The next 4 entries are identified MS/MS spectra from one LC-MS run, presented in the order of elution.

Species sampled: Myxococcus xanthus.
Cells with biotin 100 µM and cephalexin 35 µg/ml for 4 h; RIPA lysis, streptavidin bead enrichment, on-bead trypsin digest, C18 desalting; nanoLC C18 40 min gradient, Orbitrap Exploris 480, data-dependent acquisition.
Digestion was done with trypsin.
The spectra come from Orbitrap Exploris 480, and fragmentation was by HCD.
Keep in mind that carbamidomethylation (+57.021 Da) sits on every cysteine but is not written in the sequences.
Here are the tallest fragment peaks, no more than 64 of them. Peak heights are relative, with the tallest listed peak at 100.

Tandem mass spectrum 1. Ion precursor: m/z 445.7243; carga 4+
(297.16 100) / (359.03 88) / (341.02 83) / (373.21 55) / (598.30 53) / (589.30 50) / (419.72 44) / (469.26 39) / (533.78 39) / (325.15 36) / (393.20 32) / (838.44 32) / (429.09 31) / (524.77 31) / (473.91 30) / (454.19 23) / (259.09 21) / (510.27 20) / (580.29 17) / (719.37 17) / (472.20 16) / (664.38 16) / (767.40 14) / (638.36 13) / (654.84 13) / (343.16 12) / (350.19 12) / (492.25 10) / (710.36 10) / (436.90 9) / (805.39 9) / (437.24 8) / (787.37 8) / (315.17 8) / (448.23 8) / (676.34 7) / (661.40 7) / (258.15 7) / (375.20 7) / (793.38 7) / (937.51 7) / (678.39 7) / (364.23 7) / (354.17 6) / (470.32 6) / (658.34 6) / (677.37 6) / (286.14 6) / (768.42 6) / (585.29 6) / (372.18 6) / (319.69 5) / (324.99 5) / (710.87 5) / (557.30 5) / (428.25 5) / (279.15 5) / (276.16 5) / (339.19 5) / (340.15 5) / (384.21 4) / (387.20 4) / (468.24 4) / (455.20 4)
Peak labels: 373.21 [y_3]; 598.30 [y_10++]; 589.30 [y_10-H2O++]; 419.72 [y_7++]; 469.26 [y_8++]; 533.78 [y_9++]; 325.15 [b_4-H2O]; 838.44 [y_7]; 524.77 [y_9-H2O++]; 454.19 [b_5-H2O]; 259.09 [internal EE]; 510.27 [y_4]; 719.37 [y_12++]; 472.20 [b_5]; 767.40 [y_6]; 638.36 [y_5]; 654.84 [y_11++]; 343.16 [b_4]; 492.25 [y_4-H2O]; 710.36 [y_12-H2O++]; 436.90 [y_11+++]; 315.17 [a_4]; 258.15 [y_2-H2O]; 375.20 [y_6-H2O++]; 937.51 [y_8]; 354.17 [internal EIE-H2O]; 286.14 [internal GVE]; 585.29 [b_6]; 372.18 [internal EIE]; 319.69 [y_5++]; 428.25 [internal VAEK]; 276.16 [y_2]; 384.21 [y_6++]
Possible peptides:
1) EGGVEIEEVAEKHPEK, 0.99
Calculated monoisotopic mass: 1778.8687 Da; Mass error: -0.3 ppm; Taxon: Myxococcus xanthus

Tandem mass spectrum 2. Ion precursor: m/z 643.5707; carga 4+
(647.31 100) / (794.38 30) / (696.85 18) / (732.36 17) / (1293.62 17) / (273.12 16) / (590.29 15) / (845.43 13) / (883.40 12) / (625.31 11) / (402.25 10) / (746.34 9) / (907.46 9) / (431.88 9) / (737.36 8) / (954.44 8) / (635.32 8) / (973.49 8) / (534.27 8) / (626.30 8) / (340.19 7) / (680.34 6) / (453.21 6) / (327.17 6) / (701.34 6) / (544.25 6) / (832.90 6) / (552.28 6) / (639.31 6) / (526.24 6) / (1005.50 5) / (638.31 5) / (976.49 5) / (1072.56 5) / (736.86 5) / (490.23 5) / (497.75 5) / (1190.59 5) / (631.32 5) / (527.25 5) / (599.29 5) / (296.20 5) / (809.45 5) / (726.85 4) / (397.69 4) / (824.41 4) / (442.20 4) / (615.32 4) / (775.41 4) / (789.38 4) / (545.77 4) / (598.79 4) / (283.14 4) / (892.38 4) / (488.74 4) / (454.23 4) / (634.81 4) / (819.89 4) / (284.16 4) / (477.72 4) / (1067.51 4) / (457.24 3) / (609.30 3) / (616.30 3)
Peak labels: 647.31 [y_12++]; 794.38 [b_9]; 696.85 [y_13++]; 732.36 [y_14++]; 1293.62 [y_12]; 273.12 [internal SNA]; 590.29 [b_13++]; 883.40 [y_8]; 402.25 [y_4]; 746.34 [y_7]; 907.46 [b_10]; 431.88 [y_12+++]; 737.36 [b_8]; 954.44 [y_9]; 534.27 [y_10++]; 680.34 [b_7]; 453.21 [b_4]; 832.90 [y_16++]; 552.28 [b_5]; 639.31 [precursor-NH3++++]; 638.31 [y_12-H2O++]; 976.49 [b_11-H2O]; 497.75 [b_11++]; 631.32 [y_6]; 599.29 [y_11++ iso1]; 397.69 [b_9++]; 442.20 [y_8++]; 789.38 [y_15++]; 545.77 [b_12-H2O++]; 598.79 [y_11++]; 488.74 [b_11-H2O++]; 454.23 [b_10++]; 477.72 [y_9++]; 1067.51 [y_10]; 609.30 [b_6]
Possible peptides:
1) SIHDVGAGGLSNAVPELAHDNDLGGR, 0.99
Calculated monoisotopic mass: 2570.2473 Da; Mass error: +2.5 ppm; Taxon: Myxococcus xanthus

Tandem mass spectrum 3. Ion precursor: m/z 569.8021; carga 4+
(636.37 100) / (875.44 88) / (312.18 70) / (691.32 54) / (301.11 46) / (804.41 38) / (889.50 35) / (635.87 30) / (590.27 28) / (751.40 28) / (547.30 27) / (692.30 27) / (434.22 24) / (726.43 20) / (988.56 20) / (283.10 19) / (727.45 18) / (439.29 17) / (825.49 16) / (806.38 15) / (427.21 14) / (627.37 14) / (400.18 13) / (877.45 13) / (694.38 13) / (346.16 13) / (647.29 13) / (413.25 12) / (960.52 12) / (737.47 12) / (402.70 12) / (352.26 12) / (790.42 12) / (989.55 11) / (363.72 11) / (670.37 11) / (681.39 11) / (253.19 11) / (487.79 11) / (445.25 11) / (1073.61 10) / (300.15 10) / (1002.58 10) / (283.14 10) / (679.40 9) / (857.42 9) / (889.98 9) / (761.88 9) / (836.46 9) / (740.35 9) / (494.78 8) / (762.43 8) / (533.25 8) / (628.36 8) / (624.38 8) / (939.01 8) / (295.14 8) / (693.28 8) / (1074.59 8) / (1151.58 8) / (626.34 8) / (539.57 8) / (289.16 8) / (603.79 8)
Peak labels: 875.44 [y_7]; 312.18 [y_2]; 691.32 [y_5]; 301.11 [b_3]; 804.41 [y_6]; 590.27 [y_4]; 751.40 [b_7-NH3]; 283.10 [b_3-H2O]; 427.21 [y_3]; 400.18 [b_4]; 346.16 [y_5++]; 402.70 [y_6++]; 857.42 [y_7-H2O]; 939.01 [y_15++]; 1151.58 [y_9]; 626.34 [y_15+++]
Possible peptides:
1) DGQVVIRPIM[Oxidation]YIALTYDHR, 0.99
Calculated monoisotopic mass: 2275.1783 Da; Mass error: +0.4 ppm; Taxon: Myxococcus xanthus

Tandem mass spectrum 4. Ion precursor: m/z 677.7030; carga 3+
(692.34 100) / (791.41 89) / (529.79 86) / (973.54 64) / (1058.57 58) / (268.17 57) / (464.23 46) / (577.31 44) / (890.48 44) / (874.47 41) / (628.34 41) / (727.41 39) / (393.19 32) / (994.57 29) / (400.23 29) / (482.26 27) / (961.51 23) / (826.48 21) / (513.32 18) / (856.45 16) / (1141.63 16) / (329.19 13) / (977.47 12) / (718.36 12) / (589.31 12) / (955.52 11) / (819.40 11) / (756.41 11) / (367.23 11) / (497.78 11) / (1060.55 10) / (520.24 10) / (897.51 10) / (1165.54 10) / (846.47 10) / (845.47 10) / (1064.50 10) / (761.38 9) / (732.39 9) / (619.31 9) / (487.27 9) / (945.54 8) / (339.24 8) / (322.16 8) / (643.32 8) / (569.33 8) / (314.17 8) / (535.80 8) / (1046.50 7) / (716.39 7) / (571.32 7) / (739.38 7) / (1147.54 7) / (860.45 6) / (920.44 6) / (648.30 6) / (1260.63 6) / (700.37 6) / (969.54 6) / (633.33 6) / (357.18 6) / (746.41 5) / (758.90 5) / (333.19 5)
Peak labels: 692.34 [y_6]; 791.41 [y_7]; 529.79 [y_10++]; 973.54 [b_9]; 1058.57 [y_10]; 268.17 [internal VPA]; 464.23 [y_4]; 577.31 [y_5]; 890.48 [y_8]; 874.47 [b_8]; 628.34 [y_6-CH4SO]; 727.41 [y_7-CH4SO]; 393.19 [y_3]; 994.57 [y_10-CH4SO]; 400.23 [y_4-CH4SO]; 482.26 [internal PAVVD]; 961.51 [y_9]; 826.48 [y_8-CH4SO]; 513.32 [y_5-CH4SO]; 856.45 [b_8-H2O]; 1141.63 [b_11]; 329.19 [y_3-CH4SO]; 955.52 [b_9-H2O]; 367.23 [internal VPAV]; 497.78 [y_10-CH4SO++]; 846.47 [a_8]; 945.54 [a_9]; 322.16 [y_2]; 569.33 [b_5]; 314.17 [internal VVD]; 357.18 [internal LQD]
Possible peptides:
1) VLLQDFTGVPAVVDLAAM[Oxidation]R, 0.99
Calculated monoisotopic mass: 2030.0870 Da; Mass error: +0.1 ppm
Likely also present: INTQWLLTSGTTEANAWK, 3+, precursor 678.68. Ions: 333.19 [y_2]; 589.31 [y_5]; 643.32 [b_5]; 756.41 [b_6]; 819.40 [y_7]; 920.44 [y_8]; 977.47 [y_9]; 1064.50 [y_10]; 1165.54 [y_11]